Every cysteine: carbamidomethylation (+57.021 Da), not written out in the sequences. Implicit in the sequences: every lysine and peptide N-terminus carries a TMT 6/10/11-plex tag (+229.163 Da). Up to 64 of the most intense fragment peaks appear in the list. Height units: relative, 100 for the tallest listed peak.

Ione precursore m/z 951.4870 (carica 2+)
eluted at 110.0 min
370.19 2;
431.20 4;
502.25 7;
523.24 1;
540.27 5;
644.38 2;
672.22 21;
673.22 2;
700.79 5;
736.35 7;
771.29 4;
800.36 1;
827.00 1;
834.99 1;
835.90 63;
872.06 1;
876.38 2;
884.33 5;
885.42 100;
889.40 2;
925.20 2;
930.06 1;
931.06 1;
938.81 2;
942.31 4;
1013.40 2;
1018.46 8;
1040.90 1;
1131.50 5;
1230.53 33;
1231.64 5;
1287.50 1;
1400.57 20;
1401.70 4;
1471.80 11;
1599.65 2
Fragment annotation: 431.20: y4, 502.25: y5 +A, 672.22: y7 +GL, 884.33: y9 +LV, 1018.46: b7, 1131.50: b8 +L, 1230.53: b9 +V, 1287.50: b10 +G, 1400.57: b11 +L, 1471.80: b12 +A, 1599.65: b13 +Q, 942.31: parent-H2O++, 673.22: y7 isotope, 1231.64: b9 isotope, 1401.70: b11 isotope
Peptide: NEEDATELVGLAQAVN
Match confidence: 99%
Modified residues: only the fixed ones | Elemental formula: C77[13C]4H133N20[15N]O31 | Theoretical neutral mass: 1900.9581 Da | Mass error: +0.7 ppm | Cleavages seen: 7 of 15 | Taxon: Mus musculus | Precursor neutral mass: 1900.959 Da | Cleavage: one end was not made by the enzyme

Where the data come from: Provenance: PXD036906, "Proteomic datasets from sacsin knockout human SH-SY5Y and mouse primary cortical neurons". The biological source of the sample is Mus musculus. Protease used: trypsin. The experiment used CID for fragmentation. MS2 resolution: low (0.5 m/z tolerance).